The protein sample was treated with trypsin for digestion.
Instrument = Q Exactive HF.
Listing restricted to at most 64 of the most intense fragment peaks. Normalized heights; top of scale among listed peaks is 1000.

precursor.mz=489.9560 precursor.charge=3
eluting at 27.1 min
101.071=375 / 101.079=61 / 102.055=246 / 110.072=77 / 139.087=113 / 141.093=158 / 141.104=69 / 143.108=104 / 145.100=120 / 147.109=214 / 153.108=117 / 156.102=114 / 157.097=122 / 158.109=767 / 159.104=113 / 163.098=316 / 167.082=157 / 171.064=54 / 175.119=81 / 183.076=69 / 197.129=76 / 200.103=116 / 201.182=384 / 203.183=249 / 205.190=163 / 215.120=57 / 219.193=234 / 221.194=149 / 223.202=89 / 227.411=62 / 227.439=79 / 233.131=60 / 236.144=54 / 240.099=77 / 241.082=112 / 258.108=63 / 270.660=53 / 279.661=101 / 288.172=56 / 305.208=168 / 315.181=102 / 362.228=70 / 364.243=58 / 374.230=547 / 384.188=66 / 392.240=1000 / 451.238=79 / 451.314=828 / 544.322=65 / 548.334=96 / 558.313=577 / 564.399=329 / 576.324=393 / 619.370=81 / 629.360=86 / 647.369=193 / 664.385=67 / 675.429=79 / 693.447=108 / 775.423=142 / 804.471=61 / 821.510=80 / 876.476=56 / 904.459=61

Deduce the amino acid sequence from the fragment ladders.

For the precursor at m/z 489.9560 in charge state 3+, the neutral mass is 1466.846 Da.

y series (read from the C-terminus; start 19.018, water plus a proton):
y1 451.314: +432.296 = K(+304.21)
y2 564.399: +113.085 = L/I
y3 693.447: +129.048 = E
y4 821.510: +128.063 = Q
Intact peptide (MH+) less the final y ion: 646.34 = a stretch that the mass alone does not identify

b ions read from the N-terminal end; the starting point is a proton (1.007):
b1 392.240: +391.233 = S with the terminal +304.21
b3 576.324: +184.084 = possibly P + S
b4 647.369: +71.045 = A
b5 775.423: +128.054 = Q
b6 904.459: +129.036 = E
Gap between the last b ion and the whole peptide (MH+, less water): 545.38 = possibly K(+304.21) + L/I

Partial sequence: [+304.2054]-S[184.084 Da]AQELK[+304.2054]. L stands for leucine or isoleucine, which have the same mass.

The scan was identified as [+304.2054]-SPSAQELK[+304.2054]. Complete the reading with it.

184.084 = PS (calculated 184.085)
The whole peptide comes to 1466.855 Da, against 1466.846 measured.

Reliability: 99%
Identified fragments:
101.071 imm(Q)
102.055 imm(E)
305.208 tag ion
364.243 a1
384.188 PSAQ internal
392.240 b1
451.314 y1
548.334 a3
558.313 b3-H2O
564.399 y2
576.324 b3
619.370 a4
629.360 b4-H2O
647.369 b4
675.429 y3-H2O
693.447 y3
775.423 b5
804.471 y4-NH3
821.510 y4
904.459 b6